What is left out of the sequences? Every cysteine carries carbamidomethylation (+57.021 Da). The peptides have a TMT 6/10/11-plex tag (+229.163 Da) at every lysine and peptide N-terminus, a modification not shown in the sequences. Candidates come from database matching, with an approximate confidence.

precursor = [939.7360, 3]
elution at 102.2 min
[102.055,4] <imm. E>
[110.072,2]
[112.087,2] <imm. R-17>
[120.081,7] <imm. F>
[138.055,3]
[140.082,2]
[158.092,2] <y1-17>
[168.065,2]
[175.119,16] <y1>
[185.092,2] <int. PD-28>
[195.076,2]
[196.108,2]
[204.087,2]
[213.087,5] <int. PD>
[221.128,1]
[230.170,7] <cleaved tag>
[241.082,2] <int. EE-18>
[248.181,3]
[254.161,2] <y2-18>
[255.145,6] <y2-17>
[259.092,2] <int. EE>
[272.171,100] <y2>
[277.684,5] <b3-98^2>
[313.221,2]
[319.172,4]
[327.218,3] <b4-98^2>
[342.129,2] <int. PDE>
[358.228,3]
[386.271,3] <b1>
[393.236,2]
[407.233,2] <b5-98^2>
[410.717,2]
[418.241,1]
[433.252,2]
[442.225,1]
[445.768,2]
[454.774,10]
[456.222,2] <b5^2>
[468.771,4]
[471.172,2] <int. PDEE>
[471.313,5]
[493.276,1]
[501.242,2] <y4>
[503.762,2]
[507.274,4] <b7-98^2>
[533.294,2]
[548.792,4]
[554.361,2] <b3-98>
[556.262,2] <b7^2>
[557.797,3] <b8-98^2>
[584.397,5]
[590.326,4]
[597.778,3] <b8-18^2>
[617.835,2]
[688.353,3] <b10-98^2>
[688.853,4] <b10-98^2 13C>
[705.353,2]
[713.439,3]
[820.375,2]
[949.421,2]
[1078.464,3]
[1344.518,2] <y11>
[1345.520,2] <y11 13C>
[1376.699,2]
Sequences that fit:
- RVS(ph)VCAETFNPDEEEEDNDPR: 99%
Mods: phosphorylation on S3 | Monoisotopic mass: 2816.1799 Da | Error: +2.2 ppm | Matched intensity: 69% | Cleavages seen: 7 of 20 | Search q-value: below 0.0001 | Species: Mus musculus | Order taken from the database: V2-C5, A6-E7, T8-N10, P11-D17, N18-D19

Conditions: Taxonomy: Mus musculus. The sample was digested using trypsin. Fragmentation: HCD.